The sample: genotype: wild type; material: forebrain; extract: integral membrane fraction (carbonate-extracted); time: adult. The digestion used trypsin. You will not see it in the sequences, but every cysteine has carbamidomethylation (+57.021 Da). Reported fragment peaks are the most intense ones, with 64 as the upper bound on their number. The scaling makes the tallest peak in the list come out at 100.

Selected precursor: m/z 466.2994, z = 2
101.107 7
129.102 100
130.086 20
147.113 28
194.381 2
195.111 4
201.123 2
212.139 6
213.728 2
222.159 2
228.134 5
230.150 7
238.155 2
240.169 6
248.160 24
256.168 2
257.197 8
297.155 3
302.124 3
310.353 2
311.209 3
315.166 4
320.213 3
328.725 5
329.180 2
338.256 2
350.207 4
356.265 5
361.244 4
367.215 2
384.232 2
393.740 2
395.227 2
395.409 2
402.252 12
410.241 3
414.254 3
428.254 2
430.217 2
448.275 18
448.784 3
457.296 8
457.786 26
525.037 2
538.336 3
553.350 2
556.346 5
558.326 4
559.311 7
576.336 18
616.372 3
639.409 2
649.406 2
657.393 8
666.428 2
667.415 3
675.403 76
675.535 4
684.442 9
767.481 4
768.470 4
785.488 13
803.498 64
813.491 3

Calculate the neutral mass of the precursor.
Evaluating 2 × (m/z − 1.00728) gives 930.584 Da.

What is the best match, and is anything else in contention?
KKVQSLTK
Match confidence: almost certain

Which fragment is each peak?
129.102,y1-H2O
675.403,y6
803.498,y7
147.113,y1
457.786,precursor-NH3(2+)
248.160,y2
130.086,y1-NH3
448.275,y4
576.336,y5
785.488,b7
402.252,y7(2+)
684.442,b6
257.197,b2
457.296,precursor-H2O(2+)
657.393,y6-H2O
230.150,y2-H2O
559.311,y5-NH3
101.107,a1
240.169,b2-NH3
228.134,int. VQ
356.265,b3
767.481,b7-H2O
361.244,y3
558.326,y5-H2O
315.166,int. VQS
667.415,b6-NH3
297.155,int. VQS-H2O
338.256,b3-H2O
393.740,y7-NH3(2+)
329.180,int. QSL
201.123,int. SL
553.350,b5-H2O
666.428,b6-H2O

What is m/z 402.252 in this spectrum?
m/z 402.252 represents y7(2+), namely the last 7 residues (KVQSLTK), charge 2+.

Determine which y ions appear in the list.
y1, y2, y3, y4, y5, y6 and y7.